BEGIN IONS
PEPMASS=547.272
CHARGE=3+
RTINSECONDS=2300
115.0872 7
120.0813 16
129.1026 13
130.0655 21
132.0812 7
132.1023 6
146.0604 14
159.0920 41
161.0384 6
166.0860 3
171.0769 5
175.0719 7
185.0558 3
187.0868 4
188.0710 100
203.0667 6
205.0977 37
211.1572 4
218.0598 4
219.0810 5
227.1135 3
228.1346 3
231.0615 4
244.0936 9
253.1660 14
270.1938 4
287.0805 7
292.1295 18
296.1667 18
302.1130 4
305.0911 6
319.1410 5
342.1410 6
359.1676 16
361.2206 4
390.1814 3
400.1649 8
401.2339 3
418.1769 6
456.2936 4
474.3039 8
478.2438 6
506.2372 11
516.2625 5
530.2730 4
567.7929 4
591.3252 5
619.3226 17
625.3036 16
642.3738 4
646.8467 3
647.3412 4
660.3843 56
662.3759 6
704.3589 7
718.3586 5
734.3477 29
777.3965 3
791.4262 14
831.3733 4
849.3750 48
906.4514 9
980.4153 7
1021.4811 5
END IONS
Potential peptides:
1. DSRFLDDMLRVSW (prob. 99%)
Mods: none | Elemental formula: C72H110N20O22S | Matched intensity: 56% | Backbone bonds with an ion: 10 of 12 | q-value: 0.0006 | Neutral mass: 1638.794 Da
Explained peaks: 205.0977 [y1]; 292.1295 [y2]; 660.3843 [y5]; 791.4262 [y6]; 906.4514 [y7]; 1021.4811 [y8]; 203.0667 [b2]; 359.1676 [b3]; 506.2372 [b4]; 619.3226 [b5]; 734.3477 [b6]; 849.3750 [b7]; 980.4153 [b8]; 625.3036 [b10²⁺]; 718.3586 [b12²⁺]; 187.0868 [y1-H2O]; 530.2730 [y4-NH3]; 642.3738 [y5-H2O]; 185.0558 [b2-H2O]; 342.1410 [b3-NH3]; 175.0719 [a2]; 478.2438 [a4]; 591.3252 [a5]; 231.0615 [DD internal]; 270.1938 [LR internal]; 401.2339 [MLR internal]; 456.2936 [LRVS internal]; 516.2625 [DMLR internal]; 120.0813 [F immonium]; 159.0920 [W immonium]

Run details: Organism of origin: Nitrospira moscoviensis. Sample details: strain: M-1; genome: NZ_CP011801.1; material: cells; medium: NOB mineral salts medium with nitrite; setting: membrane bioreactor, steady state; extract: membrane protein fraction (DDM solubilised). The sample was digested using chymotrypsin. The spectra were recorded on Q Exactive.